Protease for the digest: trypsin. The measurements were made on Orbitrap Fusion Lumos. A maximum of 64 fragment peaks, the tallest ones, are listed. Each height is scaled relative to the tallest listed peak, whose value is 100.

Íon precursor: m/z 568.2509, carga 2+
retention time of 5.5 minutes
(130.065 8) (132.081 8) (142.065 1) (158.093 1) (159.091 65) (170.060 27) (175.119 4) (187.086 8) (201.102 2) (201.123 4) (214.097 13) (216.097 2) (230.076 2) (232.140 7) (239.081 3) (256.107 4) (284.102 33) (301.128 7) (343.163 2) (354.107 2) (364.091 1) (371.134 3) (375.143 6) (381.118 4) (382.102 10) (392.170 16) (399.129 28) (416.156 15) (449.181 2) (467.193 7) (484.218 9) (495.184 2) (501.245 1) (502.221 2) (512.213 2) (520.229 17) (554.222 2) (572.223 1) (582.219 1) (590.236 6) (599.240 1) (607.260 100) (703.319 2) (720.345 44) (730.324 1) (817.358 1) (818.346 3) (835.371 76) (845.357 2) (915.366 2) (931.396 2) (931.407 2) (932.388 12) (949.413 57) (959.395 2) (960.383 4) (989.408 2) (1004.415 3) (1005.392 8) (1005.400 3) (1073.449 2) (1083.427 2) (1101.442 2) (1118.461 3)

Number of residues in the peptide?
9 residues in total.

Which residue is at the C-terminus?
That is lysine (K).

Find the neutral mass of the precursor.
(m/z − 1.00728) × 2 = 1134.487 Da.

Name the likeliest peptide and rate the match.
WNDRAC[+57.0215]GEK
Conf.: probable
Lower-ranked matches: WNDARC[+57.0215]GEK (outside chance)
Two adjacent residues could be the other way round.

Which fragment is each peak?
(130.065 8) [?] (132.081 8) [?] (142.065 1) [?] (158.093 1) [?] (159.091 65) [Imm-W] (170.060 27) [?] (175.119 4) [?] (187.086 8) [?] (201.102 2) [?] (201.123 4) [?] (214.097 13) [?] (216.097 2) [?] (230.076 2) [int ND] (232.140 7) [?] (239.081 3) [?] (256.107 4) [?] (284.102 33) [b2-17] (301.128 7) [b2] (343.163 2) [?] (354.107 2) [?] (364.091 1) [?] (371.134 3) [?] (375.143 6) [?] (381.118 4) [?] (382.102 10) [?] (392.170 16) [?] (399.129 28) [b3-17] (416.156 15) [b3] (449.181 2) [?] (467.193 7) [?] (484.218 9) [?] (495.184 2) [?] (501.245 1) [?] (502.221 2) [?] (512.213 2) [?] (520.229 17) [?] (554.222 2) [?] (572.223 1) [?] (582.219 1) [?] (590.236 6) [?] (599.240 1) [?] (607.260 100) [?] (703.319 2) [y6-17] (720.345 44) [y6] (730.324 1) [?] (817.358 1) [y7-18] (818.346 3) [y7-17] (835.371 76) [y7] (845.357 2) [?] (915.366 2) [?] (931.396 2) [?] (931.407 2) [y8-18] (932.388 12) [y8-17] (949.413 57) [y8] (959.395 2) [?] (960.383 4) [?] (989.408 2) [?] (1004.415 3) [?] (1005.392 8) [?] (1005.400 3) [?] (1073.449 2) [?] (1083.427 2) [?] (1101.442 2) [?] (1118.461 3) [?]

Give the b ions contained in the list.
b2 and b3.

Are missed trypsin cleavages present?
No cut occurred after R4, so the count is 1.